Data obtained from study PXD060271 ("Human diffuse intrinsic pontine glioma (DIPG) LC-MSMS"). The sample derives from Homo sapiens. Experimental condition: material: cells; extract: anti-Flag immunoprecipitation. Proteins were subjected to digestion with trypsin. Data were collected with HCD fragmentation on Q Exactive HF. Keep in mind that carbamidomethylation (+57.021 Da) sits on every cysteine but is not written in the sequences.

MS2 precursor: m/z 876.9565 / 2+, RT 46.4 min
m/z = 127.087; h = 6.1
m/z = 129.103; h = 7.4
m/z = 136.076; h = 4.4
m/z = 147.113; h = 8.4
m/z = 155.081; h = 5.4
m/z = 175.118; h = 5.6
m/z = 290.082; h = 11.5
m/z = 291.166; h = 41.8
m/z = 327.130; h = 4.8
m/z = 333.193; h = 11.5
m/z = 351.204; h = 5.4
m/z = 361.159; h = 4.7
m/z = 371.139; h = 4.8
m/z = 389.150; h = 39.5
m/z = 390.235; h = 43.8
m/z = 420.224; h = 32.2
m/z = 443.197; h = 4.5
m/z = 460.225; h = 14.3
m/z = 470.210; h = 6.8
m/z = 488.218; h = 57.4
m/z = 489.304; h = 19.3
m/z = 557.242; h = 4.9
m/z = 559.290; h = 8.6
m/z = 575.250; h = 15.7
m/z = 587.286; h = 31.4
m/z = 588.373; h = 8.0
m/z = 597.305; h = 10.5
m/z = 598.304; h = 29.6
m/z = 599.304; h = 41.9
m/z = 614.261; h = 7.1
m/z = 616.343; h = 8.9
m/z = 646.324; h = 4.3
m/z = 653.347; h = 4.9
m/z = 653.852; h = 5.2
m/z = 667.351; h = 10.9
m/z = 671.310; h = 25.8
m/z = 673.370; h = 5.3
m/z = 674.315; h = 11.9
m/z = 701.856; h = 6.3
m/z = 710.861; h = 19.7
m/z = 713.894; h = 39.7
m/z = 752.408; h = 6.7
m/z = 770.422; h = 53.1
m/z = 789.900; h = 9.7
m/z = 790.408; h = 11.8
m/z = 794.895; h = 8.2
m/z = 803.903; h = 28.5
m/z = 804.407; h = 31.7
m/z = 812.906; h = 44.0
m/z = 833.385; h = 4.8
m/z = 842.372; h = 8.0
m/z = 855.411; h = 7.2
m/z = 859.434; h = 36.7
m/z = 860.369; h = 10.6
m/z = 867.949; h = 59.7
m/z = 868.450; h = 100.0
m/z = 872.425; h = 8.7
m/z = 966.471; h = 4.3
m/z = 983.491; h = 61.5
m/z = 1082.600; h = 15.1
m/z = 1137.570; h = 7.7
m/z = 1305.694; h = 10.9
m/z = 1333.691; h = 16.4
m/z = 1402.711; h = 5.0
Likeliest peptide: GPGDSTRPSKPGPVSWK
Reliability: 99%
Calculated monoisotopic mass: 1751.8955 Da | Mass error: +1.7 ppm | Explained intensity: 51% | Cleavages seen: 9 of 16 | Source protein: Protein SCO1 homolog, mitochondrial (SCO1, O75880) | Measured neutral mass: 1751.898 Da | Order not fixed by the main ion series: G1-P2, G3-D4, S5-R7, P8-K10, P13-V14
Assignments:
127.087,a2
129.103,y1-H2O
147.113,y1
155.081,b2
327.130,b4
333.193,y2
351.204,PGPV internal
420.224,y3
616.343,y5
667.351,b14++
671.310,b7
673.370,y6
701.856,b15-H2O++
710.861,b15++
713.894,y13++
752.408,y7-H2O
770.422,y7
794.895,b16-H2O++
803.903,b16++
804.407,b16++ isotope
867.949,p-H2O++
868.450,p-NH3++
966.471,b10-NH3
983.491,b10
1082.600,y10
1137.570,b12
1305.694,a14
1333.691,b14
1402.711,b15-H2O